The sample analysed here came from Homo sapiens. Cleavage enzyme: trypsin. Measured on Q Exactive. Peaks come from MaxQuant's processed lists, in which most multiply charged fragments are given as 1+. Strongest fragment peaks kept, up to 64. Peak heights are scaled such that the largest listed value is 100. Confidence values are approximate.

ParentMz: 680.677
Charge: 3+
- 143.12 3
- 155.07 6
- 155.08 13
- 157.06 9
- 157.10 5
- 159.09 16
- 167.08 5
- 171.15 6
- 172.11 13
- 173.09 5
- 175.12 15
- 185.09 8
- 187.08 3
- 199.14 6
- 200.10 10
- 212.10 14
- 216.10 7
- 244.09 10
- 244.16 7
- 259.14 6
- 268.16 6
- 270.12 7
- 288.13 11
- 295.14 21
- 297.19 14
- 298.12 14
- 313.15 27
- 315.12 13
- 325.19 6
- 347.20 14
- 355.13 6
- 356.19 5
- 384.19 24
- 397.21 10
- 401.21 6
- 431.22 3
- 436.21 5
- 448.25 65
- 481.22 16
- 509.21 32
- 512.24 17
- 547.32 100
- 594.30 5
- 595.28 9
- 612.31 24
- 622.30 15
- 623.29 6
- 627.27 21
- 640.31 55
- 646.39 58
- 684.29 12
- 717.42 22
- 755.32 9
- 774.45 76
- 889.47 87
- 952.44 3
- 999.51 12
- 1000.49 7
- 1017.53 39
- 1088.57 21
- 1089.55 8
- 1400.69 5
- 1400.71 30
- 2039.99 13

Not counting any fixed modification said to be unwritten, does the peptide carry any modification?
None.

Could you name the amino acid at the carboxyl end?
Arginine (R)

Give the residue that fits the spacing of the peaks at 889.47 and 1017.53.
A difference of 128.06 is observed; it matches glutamine (Q), residue mass 128.06.

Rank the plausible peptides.
EWGPGLPSQAQDGAVVTATR (high)

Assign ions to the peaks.
mz,ion
155.08,internal GP
157.10,internal PS-CO
159.09,W immonium
167.08,internal PS-H2O
171.15,internal VV-CO
172.11,internal QA-CO
173.09,internal TA
175.12,y1
185.09,internal PS
199.14,internal VV
200.10,internal QA
212.10,internal GPG
216.10,internal SQ
244.09,internal QD
259.14,y2-NH3
268.16,internal PGL
288.13,a2
295.14,internal PSQ-H2O
298.12,b2-H2O
313.15,internal PSQ
325.19,internal GPGL
347.20,y3
384.19,internal PSQA
431.22,y4-NH3
448.25,y4
509.21,b5-H2O
512.24,internal PSQAQ
547.32,y5
612.31,a6
622.30,b6-H2O
627.27,internal PSQAQD
640.31,b6
646.39,y6
717.42,y7
774.45,y8
889.47,y9
999.51,y10-H2O
1017.53,y10
1088.57,y11
1400.71,y14